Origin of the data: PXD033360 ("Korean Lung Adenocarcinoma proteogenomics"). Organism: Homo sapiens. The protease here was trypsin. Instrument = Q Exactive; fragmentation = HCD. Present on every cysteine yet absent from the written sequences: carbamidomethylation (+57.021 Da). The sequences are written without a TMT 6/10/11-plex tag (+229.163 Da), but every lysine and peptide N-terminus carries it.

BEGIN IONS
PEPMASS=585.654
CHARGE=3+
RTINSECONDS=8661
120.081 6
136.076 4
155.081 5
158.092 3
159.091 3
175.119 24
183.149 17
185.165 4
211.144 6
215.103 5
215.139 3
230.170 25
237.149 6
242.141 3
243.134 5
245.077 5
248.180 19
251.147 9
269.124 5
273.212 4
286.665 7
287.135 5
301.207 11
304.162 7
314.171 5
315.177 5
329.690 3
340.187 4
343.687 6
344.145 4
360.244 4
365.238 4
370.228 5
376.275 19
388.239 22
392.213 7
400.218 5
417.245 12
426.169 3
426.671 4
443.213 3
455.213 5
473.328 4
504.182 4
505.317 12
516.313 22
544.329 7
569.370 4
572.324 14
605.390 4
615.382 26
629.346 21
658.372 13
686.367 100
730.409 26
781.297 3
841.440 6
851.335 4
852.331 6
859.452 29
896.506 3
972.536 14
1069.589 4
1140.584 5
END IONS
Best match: ASP[Oxidation]AGGPLEDVVIER
Est. probability: 75%
Runners-up: something unlisted [25%]
Peak assignments:
175.12 → y1
304.16 → y2
417.25 → y3
516.31 → y4
615.38 → y5
730.41 → y6
859.45 → y7
972.54 → y8
1069.59 → y9
301.21 → b1
388.24 → b2
572.32 → b4
629.35 → b5
686.37 → b6
896.51 → b8
158.09 → y1-NH3
287.14 → y2-NH3
400.22 → y3-NH3
841.44 → y7-H2O
370.23 → b2-H2O
273.21 → a1
360.24 → a2
544.33 → a4
658.37 → a6
155.08 → internal GP
183.15 → internal PL-CO
211.14 → internal PL
215.10 → internal DV
215.14 → internal LE-CO
243.13 → internal LE
245.08 → internal ED
314.17 → internal DVV
340.19 → internal PLE
344.15 → internal EDV
443.21 → internal EDVV
455.21 → internal PLED
230.17 → whole tag